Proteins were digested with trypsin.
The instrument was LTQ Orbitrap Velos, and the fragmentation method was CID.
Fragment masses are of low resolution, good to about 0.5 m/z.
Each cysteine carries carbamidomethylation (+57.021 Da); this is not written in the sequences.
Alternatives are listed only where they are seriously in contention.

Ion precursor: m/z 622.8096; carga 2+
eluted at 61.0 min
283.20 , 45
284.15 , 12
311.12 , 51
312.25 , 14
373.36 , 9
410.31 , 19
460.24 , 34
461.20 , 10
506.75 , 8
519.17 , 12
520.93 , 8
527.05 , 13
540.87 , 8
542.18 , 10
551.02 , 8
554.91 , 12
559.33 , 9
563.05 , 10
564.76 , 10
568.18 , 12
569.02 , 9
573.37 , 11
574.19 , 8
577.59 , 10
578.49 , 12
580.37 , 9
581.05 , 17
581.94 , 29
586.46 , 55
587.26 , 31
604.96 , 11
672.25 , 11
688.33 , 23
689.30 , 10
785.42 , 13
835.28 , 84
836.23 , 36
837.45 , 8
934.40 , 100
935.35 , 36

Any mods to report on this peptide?
No, none.

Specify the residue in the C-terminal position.
K, that is, lysine.

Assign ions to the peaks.
y4+ (460.24), y5+ (573.37), y6+ (688.33), y7+ (835.28), y8+ (934.40), b2+ (311.12), b3+ (410.31), b5+ (672.25), b6+ (785.42), a2+ (283.20), y4+ isotope (461.20), y6+ isotope (689.30), y7+ isotope (836.23), y8+ isotope (935.35)

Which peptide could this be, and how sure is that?
FYVFDLSPEK
How sure: very strong

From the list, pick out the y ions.
y4, y5, y6, y7 and y8.

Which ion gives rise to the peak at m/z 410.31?
The ion observed at m/z 410.31 is b3+. It represents the first 3 residues (FYV), charge 1+.

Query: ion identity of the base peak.
The annotation at m/z 934.40 is y8+, which stands for the last 8 residues (VFDLSPEK), charge 1+.